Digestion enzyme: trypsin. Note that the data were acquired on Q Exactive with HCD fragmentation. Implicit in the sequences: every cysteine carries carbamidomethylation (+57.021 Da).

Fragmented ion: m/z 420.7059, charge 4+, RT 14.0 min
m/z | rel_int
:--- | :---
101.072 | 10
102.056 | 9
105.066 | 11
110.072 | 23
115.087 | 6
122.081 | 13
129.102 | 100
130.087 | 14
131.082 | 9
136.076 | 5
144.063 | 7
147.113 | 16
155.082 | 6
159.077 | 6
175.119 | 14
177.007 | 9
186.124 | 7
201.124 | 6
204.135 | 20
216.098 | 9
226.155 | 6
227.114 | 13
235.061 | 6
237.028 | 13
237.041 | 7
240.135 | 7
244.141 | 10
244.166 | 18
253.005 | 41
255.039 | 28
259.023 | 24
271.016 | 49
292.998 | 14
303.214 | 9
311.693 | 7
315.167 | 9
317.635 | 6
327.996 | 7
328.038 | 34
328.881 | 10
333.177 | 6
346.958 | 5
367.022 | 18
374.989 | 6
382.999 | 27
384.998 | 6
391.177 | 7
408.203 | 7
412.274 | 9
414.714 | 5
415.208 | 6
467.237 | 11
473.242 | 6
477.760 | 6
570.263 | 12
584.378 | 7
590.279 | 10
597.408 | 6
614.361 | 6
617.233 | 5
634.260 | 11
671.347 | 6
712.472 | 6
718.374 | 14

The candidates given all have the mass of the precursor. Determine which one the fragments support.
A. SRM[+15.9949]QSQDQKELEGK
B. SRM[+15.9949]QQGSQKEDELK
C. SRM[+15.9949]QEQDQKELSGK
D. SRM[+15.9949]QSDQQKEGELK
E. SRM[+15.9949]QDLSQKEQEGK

Best fit: E

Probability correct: 99%
Peak labels: 147.113 [y1], 204.135 [y2], 333.177 [y3], 590.279 [y5], 718.374 [y6], 467.237 [y8^2+], 244.141 [b2], 391.177 [b3], 634.260 [b5], 317.635 [b5^2+], 129.102 [y1-18], 130.087 [y1-17], 186.124 [y2-18], 315.167 [y3-18], 414.714 [y7-18^2+], 415.208 [y7-17^2+], 227.114 [b2-17], 570.263 [b5-64], 617.233 [b5-17], 101.072 [immonium Q], 102.056 [immonium E]